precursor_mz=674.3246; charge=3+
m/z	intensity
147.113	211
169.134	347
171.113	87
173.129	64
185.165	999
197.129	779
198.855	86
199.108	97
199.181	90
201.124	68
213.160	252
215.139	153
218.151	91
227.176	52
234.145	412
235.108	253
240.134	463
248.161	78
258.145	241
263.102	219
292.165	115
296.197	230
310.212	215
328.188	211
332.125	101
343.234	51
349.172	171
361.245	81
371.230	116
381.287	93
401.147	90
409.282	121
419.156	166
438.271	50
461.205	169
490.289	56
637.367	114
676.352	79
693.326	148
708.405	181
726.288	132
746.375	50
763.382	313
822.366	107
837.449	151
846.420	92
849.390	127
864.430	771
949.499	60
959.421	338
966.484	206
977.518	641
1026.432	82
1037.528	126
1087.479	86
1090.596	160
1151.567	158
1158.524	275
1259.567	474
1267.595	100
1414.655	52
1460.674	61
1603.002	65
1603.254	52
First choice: VIDFSSITAQHEC(+57.02)AIDSK (firm)
Mods: carbamidomethylation on C13
Precursor error: -2.6 ppm
Explained intensity: 32%
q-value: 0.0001
Observed mass: 2019.952 Da
Residues the ladder does not order: V1-I2, F4-I7, C13-I15
Assigned peaks:
y1	147.113
a2	185.165
b2	213.160
y2	234.145
y5-H2O++	258.145
b3	328.188
y3	349.172
y6	693.326
y7	822.366
y8	959.421
y9	1087.479
y10	1158.524
y11	1259.567
Likely co-fragmented peptide: GTVLLTSADELTK, 2+, precursor 674.37. Ions: y2 248.161, y3 361.245, b4 371.230, y4 490.289, y6 676.352, y7 763.382, y8 864.430, y9 977.518, y10 1090.596

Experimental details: Organism(s): Schistosoma mansoni. Sample details: material: esophageal fragment; time: adult, 45 days after mouse infection. Cleaved with trypsin.